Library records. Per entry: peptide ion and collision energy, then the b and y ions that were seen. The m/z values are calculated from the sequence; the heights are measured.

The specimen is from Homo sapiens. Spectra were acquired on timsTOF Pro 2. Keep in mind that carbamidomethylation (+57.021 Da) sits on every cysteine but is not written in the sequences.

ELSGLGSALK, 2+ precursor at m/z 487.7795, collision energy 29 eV
260.197	408	y2
331.234	320	y3
418.266	360	y4
475.287	999	y5
588.372	428	y6
645.393	313	y7
732.425	496	y8
845.509	333	y9

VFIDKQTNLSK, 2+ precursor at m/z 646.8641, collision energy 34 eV
234.145	420	y2
247.144	200	b2
461.272	999	y4
475.255	460	b4
603.350	699	b5
690.378	899	y6
818.473	220	y7
933.500	979	y8
1046.584	979	y9
1193.652	220	y10

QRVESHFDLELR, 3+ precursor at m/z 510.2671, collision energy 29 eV
257.143	420	b4^2+
288.203	198	y2
369.188	412	b6^2+
384.235	160	b3
417.246	229	y3
442.722	404	b7^2+
465.246	191	y7^2+
500.236	435	b8^2+
508.762	76	y8^2+
513.278	236	b4
530.330	610	y4
600.310	526	b5
621.299	389	b10^2+
645.357	999	y5
737.369	351	b6
792.425	572	y6

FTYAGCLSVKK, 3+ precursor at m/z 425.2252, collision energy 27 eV
275.208	947	y2
374.276	999	y3
461.308	758	y4
574.392	551	y5
862.482	396	y8

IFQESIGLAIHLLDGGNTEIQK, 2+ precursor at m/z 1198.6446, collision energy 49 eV
275.171	999	y2
718.377	675	b6
846.432	270	y8
888.483	270	b8
959.520	270	b9
1209.663	351	b11
1322.747	270	b12
1324.686	270	y12
1437.770	297	y13
1550.858	324	b14

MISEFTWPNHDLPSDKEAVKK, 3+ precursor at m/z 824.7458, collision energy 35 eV
245.132	325	b2
332.164	387	b3
501.285	256	y9^2+
608.275	318	b5
615.340	77	y11^2+
679.795	186	b11^2+
702.451	410	y6
736.337	225	b12^2+
789.418	457	y14^2+
828.380	387	b14^2+
882.457	232	y15^2+
895.402	341	b7
1001.563	85	y9
1006.515	410	y17^2+
1071.037	77	y18^2+
1114.553	999	y19^2+
1114.647	457	y10
1171.095	395	y20^2+
1480.775	85	y13

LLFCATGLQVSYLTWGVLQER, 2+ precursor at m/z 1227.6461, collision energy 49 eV
304.162	366	y2
545.304	324	y4
605.312	141	b5
644.373	830	y5
701.394	211	y6
706.359	324	b6
763.381	872	b7
887.473	352	y7
988.521	999	y8
1103.592	338	b10
1351.700	816	y11
1353.687	197	b12
1466.771	633	b13

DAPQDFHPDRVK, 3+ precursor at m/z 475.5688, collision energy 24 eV
307.685	999	y5^2+
402.282	348	y3
449.748	135	y7^2+
507.262	775	y8^2+
571.291	427	y9^2+
614.362	281	y5
619.817	685	y10^2+
751.421	112	y6
898.489	157	y7
1013.516	112	y8

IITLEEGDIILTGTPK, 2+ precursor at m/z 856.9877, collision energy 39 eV
227.175	268	b2
244.166	327	y2
328.223	916	b3
345.213	416	y3
402.235	244	y4
441.307	303	b4
503.282	404	y5
570.350	446	b5
616.366	410	y6
699.392	161	b6
729.451	369	y7
756.414	172	b7
842.535	59	y8
871.441	161	b8
957.562	494	y9
984.525	339	b9
1014.583	999	y10
1097.609	172	b10
1143.626	208	y11
1210.693	71	b11
1272.668	291	y12
1311.741	131	b12
1385.752	303	y13
1469.810	65	b14
1486.800	232	y14

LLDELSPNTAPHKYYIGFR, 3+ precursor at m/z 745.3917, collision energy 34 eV
227.175	287	b2
322.187	368	y2
342.202	448	b3
379.209	425	y3
471.245	815	b4
492.293	115	y4
542.290	126	y8^2+
584.329	379	b5
626.335	115	y10^2+
655.356	241	y5
671.361	436	b6
676.859	287	y11^2+
733.881	138	y12^2+
782.407	620	y13^2+
818.420	115	y6
825.923	471	y14^2+
882.457	264	b8
882.465	356	y15^2+
946.986	574	y16^2+
1004.500	999	y17^2+
1061.042	528	y18^2+
1180.626	574	y9
1251.663	425	y10